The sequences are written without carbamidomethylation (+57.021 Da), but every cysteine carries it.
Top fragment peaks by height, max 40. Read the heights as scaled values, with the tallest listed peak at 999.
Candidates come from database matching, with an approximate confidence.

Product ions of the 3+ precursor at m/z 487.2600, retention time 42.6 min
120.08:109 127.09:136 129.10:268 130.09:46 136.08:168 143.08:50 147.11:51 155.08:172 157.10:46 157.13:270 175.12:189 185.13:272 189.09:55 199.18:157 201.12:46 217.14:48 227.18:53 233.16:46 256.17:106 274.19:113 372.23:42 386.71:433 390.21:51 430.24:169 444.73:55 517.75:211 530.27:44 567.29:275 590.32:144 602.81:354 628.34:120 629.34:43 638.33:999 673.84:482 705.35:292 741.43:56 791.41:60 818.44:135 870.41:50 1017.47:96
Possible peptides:
* LAAAVFDEGRPGTR (secure, 99%)
Elemental formula: C63H102N20O20
Error: +0.2 ppm
Cleavages seen: 8 of 13
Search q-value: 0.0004
Marked peaks: 120.08 -> imm. F, 127.09 -> internal PG-CO, 143.08 -> internal AA, 155.08 -> internal PG, 157.13 -> a(2), 175.12 -> y(1), 185.13 -> b(2), 256.17 -> b(3), 386.71 -> y(7)++, 430.24 -> y(4), 517.75 -> y(9)++, 567.29 -> y(10)++, 602.81 -> y(11)++, 638.33 -> y(12)++, 673.84 -> y(13)++, 870.41 -> y(8)-NH3, 1017.47 -> y(9)-NH3

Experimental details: Proteolysis was carried out with trypsin. Tandem mass spectra were obtained on Q Exactive by means of HCD fragmentation.